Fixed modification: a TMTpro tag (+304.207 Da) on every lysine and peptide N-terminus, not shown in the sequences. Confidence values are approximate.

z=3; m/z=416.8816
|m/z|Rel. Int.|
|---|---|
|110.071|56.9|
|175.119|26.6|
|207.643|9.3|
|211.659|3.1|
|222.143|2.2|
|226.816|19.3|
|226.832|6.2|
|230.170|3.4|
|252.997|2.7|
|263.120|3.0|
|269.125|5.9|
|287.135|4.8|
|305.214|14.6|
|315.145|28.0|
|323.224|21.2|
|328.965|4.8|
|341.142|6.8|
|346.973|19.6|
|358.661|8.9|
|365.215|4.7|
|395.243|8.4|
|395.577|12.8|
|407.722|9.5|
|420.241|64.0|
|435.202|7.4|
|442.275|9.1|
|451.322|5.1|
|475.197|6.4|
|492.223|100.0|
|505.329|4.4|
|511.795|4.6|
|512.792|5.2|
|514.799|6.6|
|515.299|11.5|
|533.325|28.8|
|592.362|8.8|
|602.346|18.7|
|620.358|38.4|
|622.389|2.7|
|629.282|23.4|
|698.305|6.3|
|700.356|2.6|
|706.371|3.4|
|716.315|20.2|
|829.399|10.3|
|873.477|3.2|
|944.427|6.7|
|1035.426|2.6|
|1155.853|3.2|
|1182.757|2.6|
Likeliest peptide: DLSHGMQ[+0.9840]R
Confidence: almost certain
Close rivals: nothing close
Monoisotopic mass: 1247.6253 Da
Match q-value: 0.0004
Residues whose order the peaks leave open: M6-Q7
Peak assignments: immonium H 110.071, y1 175.119, y2-NH3 287.135, intact tag 305.214, y5^2 315.145, y6^2 358.661, b5^2 407.722, b1 420.241, y3 435.202, y4-NH3 475.197, y4 492.223, a2 505.329, b2 533.325, a3 592.362, b3-H2O 602.346, b3 620.358, y5 629.282, y6-H2O 698.305, y6 716.315, y7 829.399

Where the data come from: Protease: trypsin. The experiment used Orbitrap Fusion Lumos as its mass spectrometer.